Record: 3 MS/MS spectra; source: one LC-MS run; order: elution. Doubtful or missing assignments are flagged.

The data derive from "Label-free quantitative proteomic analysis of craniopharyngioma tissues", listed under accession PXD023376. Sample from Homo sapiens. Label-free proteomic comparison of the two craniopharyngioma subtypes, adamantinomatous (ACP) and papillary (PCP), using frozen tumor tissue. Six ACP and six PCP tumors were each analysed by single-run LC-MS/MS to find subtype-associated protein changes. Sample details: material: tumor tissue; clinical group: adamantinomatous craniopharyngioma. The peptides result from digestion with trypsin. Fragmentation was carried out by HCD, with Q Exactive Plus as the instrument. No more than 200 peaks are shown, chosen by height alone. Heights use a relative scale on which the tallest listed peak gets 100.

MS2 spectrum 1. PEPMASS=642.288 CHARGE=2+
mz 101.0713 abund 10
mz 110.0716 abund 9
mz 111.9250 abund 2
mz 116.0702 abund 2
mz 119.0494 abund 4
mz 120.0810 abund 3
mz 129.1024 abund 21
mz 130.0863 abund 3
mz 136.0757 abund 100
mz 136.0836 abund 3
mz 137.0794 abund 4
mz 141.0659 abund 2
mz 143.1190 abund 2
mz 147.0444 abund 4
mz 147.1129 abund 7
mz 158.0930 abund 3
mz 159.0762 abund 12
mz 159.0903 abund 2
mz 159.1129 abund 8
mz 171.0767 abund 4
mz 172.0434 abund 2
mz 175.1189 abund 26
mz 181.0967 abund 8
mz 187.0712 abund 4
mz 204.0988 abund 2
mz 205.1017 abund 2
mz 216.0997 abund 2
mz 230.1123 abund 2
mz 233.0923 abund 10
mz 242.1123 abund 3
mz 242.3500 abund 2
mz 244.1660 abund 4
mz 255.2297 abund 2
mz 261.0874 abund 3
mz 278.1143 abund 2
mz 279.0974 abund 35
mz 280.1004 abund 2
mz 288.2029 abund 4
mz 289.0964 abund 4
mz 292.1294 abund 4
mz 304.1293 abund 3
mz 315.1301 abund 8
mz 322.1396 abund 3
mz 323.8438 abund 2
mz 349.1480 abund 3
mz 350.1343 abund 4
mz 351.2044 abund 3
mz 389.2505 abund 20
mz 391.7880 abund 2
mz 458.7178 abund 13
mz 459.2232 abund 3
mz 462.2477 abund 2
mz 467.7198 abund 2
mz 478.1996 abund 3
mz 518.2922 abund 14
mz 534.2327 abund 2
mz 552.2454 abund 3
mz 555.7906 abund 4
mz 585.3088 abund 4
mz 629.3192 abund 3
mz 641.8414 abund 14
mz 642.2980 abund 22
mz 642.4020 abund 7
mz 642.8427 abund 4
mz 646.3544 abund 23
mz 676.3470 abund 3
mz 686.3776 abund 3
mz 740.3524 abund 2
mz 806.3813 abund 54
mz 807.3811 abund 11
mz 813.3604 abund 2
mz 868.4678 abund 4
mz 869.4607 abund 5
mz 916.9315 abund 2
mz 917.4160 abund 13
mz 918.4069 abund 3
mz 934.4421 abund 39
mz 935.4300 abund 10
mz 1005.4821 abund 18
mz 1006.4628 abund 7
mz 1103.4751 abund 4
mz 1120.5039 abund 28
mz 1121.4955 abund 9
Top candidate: YN[Deamidated]AQC[Carbamidomethyl]QETIR
Reliability: almost certain
Explained intensity: 66%
Order not shown by the fragments: none
Fragment assignments: Q immonium at 101.0713; Y immonium at 136.0757; Y immonium M+1 at 137.0794; y1-NH3 at 158.0930; N[Deamidated]A-CO internal at 159.0762; y1 at 175.1189; N[Deamidated]A internal at 187.0712; b2-H2O at 261.0874; b2 at 279.0974; b2 M+1 at 280.1004; y2 at 288.2029; QC[Carbamidomethyl] internal at 289.0964; N[Deamidated]AQ internal at 315.1301; a3 at 322.1396; b3 at 350.1343; y3 at 389.2505; y7-H2O^2 at 458.7178; y7-H2O^2 M+1 at 459.2232; y7^2 at 467.7198; y4 at 518.2922; y9-NH3^2 at 552.2454; y5-NH3 at 629.3192; y5 at 646.3544; y6 at 806.3813; y6 M+1 at 807.3811; y7-NH3 at 917.4160; y7 at 934.4421; y8 at 1005.4821; y9-NH3 at 1103.4751; y9 at 1120.5039

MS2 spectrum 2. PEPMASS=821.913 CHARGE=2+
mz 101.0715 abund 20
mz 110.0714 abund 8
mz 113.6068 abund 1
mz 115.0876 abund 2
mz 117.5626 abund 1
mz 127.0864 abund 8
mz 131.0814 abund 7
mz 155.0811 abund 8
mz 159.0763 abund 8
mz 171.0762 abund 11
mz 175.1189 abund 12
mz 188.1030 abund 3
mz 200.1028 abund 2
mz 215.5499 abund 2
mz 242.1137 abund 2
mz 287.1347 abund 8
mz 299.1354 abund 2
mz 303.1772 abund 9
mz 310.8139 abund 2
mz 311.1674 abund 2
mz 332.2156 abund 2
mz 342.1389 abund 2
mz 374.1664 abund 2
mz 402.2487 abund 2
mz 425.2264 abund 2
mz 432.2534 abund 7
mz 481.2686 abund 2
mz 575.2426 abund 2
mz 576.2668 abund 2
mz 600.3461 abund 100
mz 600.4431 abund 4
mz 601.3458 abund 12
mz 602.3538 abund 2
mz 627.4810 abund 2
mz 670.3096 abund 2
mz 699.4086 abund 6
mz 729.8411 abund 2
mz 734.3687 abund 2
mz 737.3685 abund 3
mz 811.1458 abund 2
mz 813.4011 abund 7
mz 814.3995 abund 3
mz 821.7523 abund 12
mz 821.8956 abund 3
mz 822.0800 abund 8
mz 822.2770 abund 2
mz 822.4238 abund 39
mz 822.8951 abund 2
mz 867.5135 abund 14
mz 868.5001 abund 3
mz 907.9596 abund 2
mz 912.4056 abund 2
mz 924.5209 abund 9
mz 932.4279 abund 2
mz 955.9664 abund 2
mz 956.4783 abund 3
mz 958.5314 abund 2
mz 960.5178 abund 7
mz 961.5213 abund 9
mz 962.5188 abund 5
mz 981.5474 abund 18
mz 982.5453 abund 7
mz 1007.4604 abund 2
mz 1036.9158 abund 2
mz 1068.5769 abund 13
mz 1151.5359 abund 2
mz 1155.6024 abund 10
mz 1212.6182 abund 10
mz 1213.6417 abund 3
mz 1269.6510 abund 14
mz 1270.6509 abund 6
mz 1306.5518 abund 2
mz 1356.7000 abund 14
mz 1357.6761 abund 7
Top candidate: SAQSGGSSGGPAVPTVQR
Reliability: almost certain
Explained intensity: 64%
Peptide ends: one end was not made by the enzyme
Order not shown by the fragments: S1-A2, P11-A12, P14-T15
Fragment assignments: Q immonium at 101.0715; GP-CO internal at 127.0864; a2 at 131.0814; GP internal at 155.0811; b2 at 159.0763; y1 at 175.1189; AQ internal at 200.1028; b3 at 287.1347; SGGP internal at 299.1354; y2 at 303.1772; b4 at 374.1664; y3 at 402.2487; b7 at 575.2426; y5 at 600.3461; y5 M+1 at 601.3458; y5 M+2 at 602.3538; y6 at 699.4086; y16-NH3^2 at 734.3687; p-NH3^2 at 813.4011; y8 at 867.5135; y9 at 924.5209; y10 at 981.5474; y10 M+1 at 982.5453; y11 at 1068.5769; y12 at 1155.6024; y13 at 1212.6182; y14 at 1269.6510; y14 M+1 at 1270.6509; y15 at 1356.7000

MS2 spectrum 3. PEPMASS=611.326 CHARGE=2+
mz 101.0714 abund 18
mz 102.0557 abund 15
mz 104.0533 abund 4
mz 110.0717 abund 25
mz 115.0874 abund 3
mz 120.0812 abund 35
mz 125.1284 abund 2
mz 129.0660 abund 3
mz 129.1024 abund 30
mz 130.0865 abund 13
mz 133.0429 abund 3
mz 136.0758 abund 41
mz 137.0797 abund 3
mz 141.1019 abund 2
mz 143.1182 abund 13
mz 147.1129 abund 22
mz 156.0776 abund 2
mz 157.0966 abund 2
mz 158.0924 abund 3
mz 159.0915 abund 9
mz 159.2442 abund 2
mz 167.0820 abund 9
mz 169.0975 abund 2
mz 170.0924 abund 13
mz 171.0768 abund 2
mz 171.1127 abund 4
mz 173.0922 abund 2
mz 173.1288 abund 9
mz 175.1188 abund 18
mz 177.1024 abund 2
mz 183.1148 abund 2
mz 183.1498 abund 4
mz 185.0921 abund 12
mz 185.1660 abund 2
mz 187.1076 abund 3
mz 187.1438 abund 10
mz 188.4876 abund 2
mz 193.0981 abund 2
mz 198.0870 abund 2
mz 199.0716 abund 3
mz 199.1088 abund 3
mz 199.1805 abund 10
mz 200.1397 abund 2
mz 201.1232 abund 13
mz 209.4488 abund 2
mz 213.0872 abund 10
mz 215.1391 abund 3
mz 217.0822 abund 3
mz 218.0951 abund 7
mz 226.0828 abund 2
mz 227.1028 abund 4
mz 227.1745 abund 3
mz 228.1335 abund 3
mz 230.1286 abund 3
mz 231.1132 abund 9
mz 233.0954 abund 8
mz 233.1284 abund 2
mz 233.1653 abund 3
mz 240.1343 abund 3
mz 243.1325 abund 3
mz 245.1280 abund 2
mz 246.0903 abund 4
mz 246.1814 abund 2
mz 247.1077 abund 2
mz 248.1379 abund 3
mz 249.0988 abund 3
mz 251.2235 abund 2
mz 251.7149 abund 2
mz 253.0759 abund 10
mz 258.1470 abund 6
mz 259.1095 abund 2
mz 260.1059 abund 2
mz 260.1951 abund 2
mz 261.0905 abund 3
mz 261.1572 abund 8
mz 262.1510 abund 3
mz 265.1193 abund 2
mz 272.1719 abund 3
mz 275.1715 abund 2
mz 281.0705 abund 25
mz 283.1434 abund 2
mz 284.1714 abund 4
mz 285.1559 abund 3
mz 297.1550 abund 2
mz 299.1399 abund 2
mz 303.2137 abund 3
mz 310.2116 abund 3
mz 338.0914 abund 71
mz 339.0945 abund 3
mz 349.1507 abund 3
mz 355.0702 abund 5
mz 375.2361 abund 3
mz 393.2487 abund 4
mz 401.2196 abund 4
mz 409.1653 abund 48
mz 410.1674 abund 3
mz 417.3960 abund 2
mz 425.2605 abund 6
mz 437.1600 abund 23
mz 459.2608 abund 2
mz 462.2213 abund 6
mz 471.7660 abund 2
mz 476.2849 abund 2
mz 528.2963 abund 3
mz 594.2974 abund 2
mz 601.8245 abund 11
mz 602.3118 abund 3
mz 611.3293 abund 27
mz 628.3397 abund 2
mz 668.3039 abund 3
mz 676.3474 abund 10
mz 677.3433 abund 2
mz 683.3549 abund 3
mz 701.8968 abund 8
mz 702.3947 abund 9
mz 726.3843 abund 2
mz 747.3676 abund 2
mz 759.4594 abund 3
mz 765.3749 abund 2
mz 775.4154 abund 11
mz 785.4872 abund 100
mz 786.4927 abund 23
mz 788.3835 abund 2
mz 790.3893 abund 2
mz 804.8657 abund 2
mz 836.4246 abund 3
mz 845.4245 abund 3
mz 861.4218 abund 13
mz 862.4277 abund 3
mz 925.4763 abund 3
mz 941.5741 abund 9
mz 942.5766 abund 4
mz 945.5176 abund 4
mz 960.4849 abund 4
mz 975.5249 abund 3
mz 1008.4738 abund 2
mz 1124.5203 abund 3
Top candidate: C[Pyro-carbamidomethyl]HGVPLVTISR
Reliability: about even
Fragment assignments: H immonium at 110.0717; y1-NH3 at 158.0924; y1 at 175.1188; a2 at 253.0759; y2 at 262.1510; b2 at 281.0705; VPL internal at 310.2116; b3 at 338.0914; b3 M+1 at 339.0945; y3 at 375.2361; y7^2 at 393.2487; a4 at 409.1653; a4 M+1 at 410.1674; b4 at 437.1600; y4-NH3 at 459.2608; y4 at 476.2849; y7 at 785.4872; y7 M+1 at 786.4927; y9 at 941.5741; y9 M+1 at 942.5766